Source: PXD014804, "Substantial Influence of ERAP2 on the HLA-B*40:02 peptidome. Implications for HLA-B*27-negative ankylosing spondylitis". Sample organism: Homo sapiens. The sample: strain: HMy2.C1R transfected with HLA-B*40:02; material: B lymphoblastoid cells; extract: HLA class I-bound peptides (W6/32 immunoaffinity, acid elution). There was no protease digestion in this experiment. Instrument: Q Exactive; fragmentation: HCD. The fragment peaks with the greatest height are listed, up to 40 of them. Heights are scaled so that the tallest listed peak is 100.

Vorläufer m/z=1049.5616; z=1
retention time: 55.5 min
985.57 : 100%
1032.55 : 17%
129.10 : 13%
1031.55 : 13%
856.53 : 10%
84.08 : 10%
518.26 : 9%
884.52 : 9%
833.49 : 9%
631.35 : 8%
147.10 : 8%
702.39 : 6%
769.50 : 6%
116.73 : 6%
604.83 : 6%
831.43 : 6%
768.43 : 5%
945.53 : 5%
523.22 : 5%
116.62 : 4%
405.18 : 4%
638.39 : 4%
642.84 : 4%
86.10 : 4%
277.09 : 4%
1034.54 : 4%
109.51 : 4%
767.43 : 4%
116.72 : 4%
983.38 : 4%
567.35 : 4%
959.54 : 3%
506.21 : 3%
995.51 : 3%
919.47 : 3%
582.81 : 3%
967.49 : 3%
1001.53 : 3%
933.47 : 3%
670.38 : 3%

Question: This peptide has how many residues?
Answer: It contains 9 residues.

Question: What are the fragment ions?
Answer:
mz,ion
277.09,b2 +M(+15.99)E
405.18,b3 +K
518.26,b4 +L
631.35,b5 +L
702.39,b6 +A
831.43,b7 +E
567.35,b5-CH4SO
638.39,b6-CH4SO
767.43,b7-CH4SO
1031.55,prec-H2O
84.08,immonium K-NH3
86.10,immonium L/I

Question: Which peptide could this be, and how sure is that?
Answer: M(+15.99)EKLLAETV
Match confidence: 0.90

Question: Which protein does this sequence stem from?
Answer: Extended synaptotagmin-1 (ESYT1, Q9BSJ8), residues 157 to 165.

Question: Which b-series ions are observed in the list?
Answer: b2, b3, b4, b5, b6 and b7.

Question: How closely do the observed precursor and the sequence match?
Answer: m/z (calc) = 1049.5547; error = +6.6 ppm.

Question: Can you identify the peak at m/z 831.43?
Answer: m/z 831.43: b7, the first 7 residues (MEKLLAE), charge 1+.